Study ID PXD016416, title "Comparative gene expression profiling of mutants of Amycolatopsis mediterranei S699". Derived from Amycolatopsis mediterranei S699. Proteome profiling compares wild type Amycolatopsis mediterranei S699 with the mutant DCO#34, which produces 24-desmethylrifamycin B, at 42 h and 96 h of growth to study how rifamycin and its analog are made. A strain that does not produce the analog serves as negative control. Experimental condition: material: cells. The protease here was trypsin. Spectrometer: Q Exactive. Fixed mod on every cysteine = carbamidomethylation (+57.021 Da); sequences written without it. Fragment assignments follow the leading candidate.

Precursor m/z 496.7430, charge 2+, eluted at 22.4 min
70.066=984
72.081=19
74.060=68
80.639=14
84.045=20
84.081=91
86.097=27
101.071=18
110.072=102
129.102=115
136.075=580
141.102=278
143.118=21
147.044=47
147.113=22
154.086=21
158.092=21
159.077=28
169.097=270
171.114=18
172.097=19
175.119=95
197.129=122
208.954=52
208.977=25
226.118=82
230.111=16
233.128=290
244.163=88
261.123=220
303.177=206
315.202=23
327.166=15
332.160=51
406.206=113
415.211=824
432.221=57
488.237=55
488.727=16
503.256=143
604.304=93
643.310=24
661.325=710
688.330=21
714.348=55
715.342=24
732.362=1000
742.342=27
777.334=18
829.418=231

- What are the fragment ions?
  - 175.119: y1+ +R
- 303.177: y2+ +Q
- 432.221: y3+ +E
- 503.256: y4+ +A
- 604.304: y5+ +T
- 661.325: y6+ +G
- 732.362: y7+ +A
- 829.418: y8+ +P
- 415.211: y8++
- 261.123: b2+ +YP
- 332.160: b3+ +A
- 158.092: y1-NH3+
- 643.310: y6-H2O+
- 714.348: y7-H2O+
- 715.342: y7-NH3+
- 406.206: y8-H2O++
- 233.128: a2+
- 141.102: int PA-CO
- 159.077: int GT
- 169.097: int PA
- 226.118: int PAG
- 230.111: int AGT
- 327.166: int PAGT
- 70.066: P immonium
- 74.060: T immonium
- 84.045: E-H2O immonium
- 101.071: Q immonium
- 136.075: Y immonium

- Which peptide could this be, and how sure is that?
  YPAGTAEQR (confident)

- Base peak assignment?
  Ion y7+ is the peak at m/z 732.362: the last 7 residues (AGTAEQR), charge 1+.

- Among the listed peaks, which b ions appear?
  b2 and b3.

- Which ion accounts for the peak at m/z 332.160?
  At m/z 332.160: b3+, corresponding to the first 3 residues (YPA), charge 1+.